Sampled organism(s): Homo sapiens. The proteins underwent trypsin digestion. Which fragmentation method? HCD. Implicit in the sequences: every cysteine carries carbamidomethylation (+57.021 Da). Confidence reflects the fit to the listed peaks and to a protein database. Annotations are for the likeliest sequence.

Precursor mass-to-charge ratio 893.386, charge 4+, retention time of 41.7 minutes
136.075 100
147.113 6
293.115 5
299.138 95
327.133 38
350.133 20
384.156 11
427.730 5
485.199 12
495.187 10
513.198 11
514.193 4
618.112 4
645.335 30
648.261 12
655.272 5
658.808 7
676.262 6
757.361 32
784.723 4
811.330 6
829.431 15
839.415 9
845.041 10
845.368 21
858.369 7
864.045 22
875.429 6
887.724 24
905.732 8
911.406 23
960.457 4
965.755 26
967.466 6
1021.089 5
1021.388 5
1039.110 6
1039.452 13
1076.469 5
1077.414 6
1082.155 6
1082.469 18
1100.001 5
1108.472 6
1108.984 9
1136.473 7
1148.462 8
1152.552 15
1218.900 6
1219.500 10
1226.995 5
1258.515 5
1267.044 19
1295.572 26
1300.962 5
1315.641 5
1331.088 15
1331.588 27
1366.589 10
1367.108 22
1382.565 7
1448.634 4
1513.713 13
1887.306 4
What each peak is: Imm-Y = 136.075; y1 = 147.113; int(YE) = 293.115; a2 = 299.138; b2 = 327.133; int(YEG) = 350.133; int(GYY) = 384.156; a4 = 485.199; b4-H2O = 495.187; b4 = 513.198; y5 = 645.335; a5 = 648.261; b5 = 676.262; y13²⁺ = 757.361; y7 = 839.415; y23³⁺ = 845.041; y23³⁺ 13C = 845.368; y24³⁺ = 864.045; y25³⁺ = 887.724; y26³⁺ = 911.406; y27³⁺ = 965.755; y8 = 967.466; y29³⁺ = 1039.110; y29³⁺ 13C = 1039.452; y30³⁺ = 1082.155; y20²⁺ = 1108.472; y31³⁺ = 1136.473; y10 = 1152.552; y23²⁺ = 1267.044; y24²⁺ = 1295.572; y25²⁺ = 1331.088; y25²⁺ 13C = 1331.588; y13 = 1513.713
Top hit: YYEGYYAAGPGYGGRN(+0.98)DSDPTYGQQGHPNTWK
Match confidence: very strong, 99%
Intensity explained: 76%
Bonds covered: 16 of 31
From protein: Lipoma-preferred partner (LPP, Q93052)
Order not fixed by the main ion series: P10-Y12, G13-D19, P20-Y22, G23-Q24, G26-H27, P28-W31